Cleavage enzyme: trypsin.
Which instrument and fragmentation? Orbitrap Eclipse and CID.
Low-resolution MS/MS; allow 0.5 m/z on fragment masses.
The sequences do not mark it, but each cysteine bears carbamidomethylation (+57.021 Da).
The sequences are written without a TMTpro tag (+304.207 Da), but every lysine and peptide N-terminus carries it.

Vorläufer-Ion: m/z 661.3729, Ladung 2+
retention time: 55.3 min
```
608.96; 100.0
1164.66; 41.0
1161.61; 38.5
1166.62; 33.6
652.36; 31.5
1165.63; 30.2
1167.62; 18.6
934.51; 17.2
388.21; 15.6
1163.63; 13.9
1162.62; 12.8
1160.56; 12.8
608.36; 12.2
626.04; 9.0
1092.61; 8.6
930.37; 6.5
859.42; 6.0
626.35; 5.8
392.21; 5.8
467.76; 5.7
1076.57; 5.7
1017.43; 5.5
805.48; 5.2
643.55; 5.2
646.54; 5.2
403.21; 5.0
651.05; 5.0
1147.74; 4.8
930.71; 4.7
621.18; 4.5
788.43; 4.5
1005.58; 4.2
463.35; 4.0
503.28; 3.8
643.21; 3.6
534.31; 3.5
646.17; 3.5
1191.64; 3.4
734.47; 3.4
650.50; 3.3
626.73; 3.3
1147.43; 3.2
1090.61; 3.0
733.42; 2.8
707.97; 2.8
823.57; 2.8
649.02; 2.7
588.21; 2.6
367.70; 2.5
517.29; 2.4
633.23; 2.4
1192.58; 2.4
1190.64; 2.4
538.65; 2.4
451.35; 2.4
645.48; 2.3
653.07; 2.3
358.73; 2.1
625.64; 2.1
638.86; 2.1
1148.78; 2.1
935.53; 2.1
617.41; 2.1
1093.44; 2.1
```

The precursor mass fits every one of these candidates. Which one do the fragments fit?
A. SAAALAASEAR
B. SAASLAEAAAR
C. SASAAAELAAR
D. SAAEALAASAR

Pick B, SAASLAEAAAR. The counts of b and y ions that match are 9 for A, 16 for B, 8 for C and 10 for D.

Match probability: 99%
Fragment matches:
y4 388.21
b1 392.21
b2 463.35
y5 517.29
b3 534.31
y6 588.21
parent-H2O++ 652.36
b5 734.47
y8 788.43
b6 805.48
y9 859.42
b7 934.51
b7 M+1 935.53
b8 1005.58
b9 1076.57
b10 1147.74
b10 M+1 1148.78